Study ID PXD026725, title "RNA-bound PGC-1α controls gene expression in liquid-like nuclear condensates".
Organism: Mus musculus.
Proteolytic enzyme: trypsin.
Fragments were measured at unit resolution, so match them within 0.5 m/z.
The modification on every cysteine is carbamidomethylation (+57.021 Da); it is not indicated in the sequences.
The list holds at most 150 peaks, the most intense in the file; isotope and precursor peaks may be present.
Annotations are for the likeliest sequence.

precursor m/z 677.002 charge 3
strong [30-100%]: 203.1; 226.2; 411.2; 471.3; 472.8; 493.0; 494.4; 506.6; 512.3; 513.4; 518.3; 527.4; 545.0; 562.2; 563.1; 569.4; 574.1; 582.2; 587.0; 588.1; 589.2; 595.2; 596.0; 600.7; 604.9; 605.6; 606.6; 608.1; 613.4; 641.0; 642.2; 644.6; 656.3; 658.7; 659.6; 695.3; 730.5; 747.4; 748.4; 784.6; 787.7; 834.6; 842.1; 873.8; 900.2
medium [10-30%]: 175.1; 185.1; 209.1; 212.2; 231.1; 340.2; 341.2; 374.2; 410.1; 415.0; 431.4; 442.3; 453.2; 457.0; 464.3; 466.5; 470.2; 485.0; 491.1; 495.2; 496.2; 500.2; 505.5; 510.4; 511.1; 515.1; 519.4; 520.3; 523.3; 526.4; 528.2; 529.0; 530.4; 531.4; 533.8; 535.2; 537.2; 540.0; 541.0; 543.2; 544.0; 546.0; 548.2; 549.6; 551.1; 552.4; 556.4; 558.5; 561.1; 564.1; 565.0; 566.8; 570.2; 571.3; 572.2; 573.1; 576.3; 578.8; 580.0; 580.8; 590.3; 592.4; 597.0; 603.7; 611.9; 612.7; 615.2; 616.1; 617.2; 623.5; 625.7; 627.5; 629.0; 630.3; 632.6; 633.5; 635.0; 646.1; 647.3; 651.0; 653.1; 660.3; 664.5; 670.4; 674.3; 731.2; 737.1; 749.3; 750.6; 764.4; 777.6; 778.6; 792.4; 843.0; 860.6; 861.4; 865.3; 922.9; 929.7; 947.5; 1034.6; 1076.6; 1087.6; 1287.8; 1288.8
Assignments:
175.1 → y1 +R
518.3 → y4 +SQK
747.4 → y7 +AAS
860.6 → y8 +L
947.5 → y9 +S
1076.6 → y10 +E
1287.8 → y12 +PN
644.6 → y12++
695.3 → y13++ +T
730.5 → y14++ +A
787.7 → y15++ +N
900.2 → y17++ +PQ
231.1 → b2 +ET
642.2 → b12++
203.1 → a2
519.4 → y4 iso1
748.4 → y7 iso1
1288.8 → y12 iso1
Peptide call: ETPQNATPNESLAASSQKR [very strong]
Monoisotopic mass: 2027.9872 Da
Share of listed intensity explained: 16%
Bonds covered: 11 of 18
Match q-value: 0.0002
Protein: Nascent polypeptide-associated complex subunit alpha, muscle-specific form (Naca, P70670)
Residues: 1105-1123
Taxon: Mus musculus
Observed mass: 2027.984 Da
Order not fixed by the main ion series: E1-T2, P3-Q4, P8-N9, A13-S15, S16-K18